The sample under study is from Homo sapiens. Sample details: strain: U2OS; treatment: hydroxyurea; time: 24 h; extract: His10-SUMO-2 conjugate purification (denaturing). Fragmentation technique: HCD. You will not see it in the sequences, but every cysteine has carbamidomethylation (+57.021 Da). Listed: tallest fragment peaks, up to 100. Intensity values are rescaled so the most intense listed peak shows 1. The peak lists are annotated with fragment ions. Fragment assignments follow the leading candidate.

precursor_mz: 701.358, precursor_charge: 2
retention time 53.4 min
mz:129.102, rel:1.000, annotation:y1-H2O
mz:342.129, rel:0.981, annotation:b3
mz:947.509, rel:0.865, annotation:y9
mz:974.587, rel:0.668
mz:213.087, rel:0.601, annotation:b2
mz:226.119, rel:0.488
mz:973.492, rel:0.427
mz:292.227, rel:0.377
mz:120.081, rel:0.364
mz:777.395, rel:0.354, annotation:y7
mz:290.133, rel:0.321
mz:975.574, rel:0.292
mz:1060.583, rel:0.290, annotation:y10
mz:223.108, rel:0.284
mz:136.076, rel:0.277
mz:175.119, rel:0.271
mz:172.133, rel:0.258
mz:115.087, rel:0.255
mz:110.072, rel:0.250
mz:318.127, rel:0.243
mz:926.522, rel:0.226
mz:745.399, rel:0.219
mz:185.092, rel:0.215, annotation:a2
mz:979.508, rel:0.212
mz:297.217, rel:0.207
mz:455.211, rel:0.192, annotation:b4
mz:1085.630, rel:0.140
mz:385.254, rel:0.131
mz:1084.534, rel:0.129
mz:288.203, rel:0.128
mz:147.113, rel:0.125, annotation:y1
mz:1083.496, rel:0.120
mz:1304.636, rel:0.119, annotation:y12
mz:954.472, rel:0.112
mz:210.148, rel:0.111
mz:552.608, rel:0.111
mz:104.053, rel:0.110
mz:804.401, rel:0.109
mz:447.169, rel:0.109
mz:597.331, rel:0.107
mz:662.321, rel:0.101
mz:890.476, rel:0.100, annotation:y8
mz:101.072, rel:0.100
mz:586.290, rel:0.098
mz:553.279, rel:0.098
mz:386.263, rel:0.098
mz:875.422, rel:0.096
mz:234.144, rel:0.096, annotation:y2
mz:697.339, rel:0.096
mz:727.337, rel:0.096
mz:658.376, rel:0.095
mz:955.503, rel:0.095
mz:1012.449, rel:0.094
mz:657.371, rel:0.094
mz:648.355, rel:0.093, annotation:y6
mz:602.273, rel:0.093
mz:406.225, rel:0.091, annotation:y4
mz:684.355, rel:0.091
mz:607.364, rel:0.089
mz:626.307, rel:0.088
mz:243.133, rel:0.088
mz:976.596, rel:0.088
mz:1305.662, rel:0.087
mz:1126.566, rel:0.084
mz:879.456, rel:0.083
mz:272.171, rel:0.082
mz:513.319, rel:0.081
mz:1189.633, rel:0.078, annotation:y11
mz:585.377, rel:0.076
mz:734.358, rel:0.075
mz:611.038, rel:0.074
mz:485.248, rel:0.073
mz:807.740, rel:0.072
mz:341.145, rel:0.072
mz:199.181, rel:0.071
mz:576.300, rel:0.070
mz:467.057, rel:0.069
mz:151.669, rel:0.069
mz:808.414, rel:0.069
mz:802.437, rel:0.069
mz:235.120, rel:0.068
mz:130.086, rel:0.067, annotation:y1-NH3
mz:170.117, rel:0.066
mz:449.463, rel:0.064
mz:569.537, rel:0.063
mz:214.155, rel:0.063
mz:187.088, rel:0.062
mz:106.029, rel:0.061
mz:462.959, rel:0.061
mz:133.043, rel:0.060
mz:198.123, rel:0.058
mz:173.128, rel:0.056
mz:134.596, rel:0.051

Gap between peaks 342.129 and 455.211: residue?
A gap of 113.082 fits leucine or isoleucine (L/I), residue mass 113.084.

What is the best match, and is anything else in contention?
PDEIGIELEATSK (prob. 99%)

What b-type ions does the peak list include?
b2, b3 and b4.